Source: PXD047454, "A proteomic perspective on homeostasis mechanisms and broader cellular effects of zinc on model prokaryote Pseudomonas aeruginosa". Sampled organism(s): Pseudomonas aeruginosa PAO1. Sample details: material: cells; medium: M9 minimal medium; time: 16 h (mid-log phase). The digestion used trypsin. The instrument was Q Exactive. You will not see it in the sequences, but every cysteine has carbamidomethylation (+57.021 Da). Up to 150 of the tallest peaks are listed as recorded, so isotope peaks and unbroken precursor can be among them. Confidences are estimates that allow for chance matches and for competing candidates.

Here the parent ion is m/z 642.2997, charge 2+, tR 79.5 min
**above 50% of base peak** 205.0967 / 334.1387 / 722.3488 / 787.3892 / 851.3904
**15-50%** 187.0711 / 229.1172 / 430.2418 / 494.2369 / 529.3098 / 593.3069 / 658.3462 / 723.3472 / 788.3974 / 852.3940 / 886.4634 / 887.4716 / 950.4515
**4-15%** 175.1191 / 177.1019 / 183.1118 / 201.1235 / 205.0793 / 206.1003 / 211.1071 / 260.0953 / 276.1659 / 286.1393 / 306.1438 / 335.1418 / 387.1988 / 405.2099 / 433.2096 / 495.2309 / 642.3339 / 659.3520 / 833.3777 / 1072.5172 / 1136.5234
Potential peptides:
#1 FGEVEEVAM(ox)TR	very strong, 99%
PTMs: oxidation on M9
Theoretical neutral mass: 1282.5864 Da
Observed mass: 1282.585 Da
Order not shown by the fragments: A8-M9
Assignments:
mz,ion
334.1387,b3
205.0967,b2
787.3892,y7-CH4SO
851.3904,y7
722.3488,y6
494.2369,y4
658.3462,y6-CH4SO
593.3069,y5
950.4515,y8
852.3940,y7 13C
788.3974,y7-CH4SO 13C
886.4634,y8-CH4SO
430.2418,y4-CH4SO
723.3472,y6 13C
529.3098,y5-CH4SO
229.1172,int EV
187.0711,int GE
887.4716,y8-CH4SO 13C
286.1393,int GEV
177.1019,a2
833.3777,y7-H2O
201.1235,int EV-CO
276.1659,y2
206.1003,b2 13C
1136.5234,y10
405.2099,a4
659.3520,y6-CH4SO 13C
1072.5172,y10-CH4SO
433.2096,b4
335.1418,b3 13C
306.1438,a3
211.1071,int EV-H2O
175.1191,y1